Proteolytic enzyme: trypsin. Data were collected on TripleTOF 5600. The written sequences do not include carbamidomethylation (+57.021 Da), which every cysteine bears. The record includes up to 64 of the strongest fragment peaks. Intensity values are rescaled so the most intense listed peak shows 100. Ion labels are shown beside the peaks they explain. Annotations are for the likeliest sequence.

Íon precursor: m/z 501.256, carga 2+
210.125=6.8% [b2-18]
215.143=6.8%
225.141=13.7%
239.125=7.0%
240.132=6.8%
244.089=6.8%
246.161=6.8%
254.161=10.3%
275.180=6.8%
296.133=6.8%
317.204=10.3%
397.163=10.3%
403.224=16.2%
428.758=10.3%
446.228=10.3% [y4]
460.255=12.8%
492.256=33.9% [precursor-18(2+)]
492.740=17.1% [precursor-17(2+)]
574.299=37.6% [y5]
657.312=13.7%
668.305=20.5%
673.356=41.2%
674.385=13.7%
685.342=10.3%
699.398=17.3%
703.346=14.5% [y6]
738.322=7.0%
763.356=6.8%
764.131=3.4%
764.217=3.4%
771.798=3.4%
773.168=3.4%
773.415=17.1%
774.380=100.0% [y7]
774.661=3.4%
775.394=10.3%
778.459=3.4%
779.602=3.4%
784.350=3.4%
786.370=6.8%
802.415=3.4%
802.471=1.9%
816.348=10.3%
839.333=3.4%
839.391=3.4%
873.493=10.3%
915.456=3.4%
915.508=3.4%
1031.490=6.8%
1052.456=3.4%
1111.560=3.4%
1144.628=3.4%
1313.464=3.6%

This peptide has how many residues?
It contains 9 residues.

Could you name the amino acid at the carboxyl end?
Residue: arginine (R).

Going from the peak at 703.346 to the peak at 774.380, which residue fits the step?
Gap: 71.034 | Match: alanine (A) | Residue mass: 71.037

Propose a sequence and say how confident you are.
- QVAEQEAAR [0.95]

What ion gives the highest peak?
The peak at m/z 774.380 is y7: the last 7 residues (AEQEAAR), charge 1+.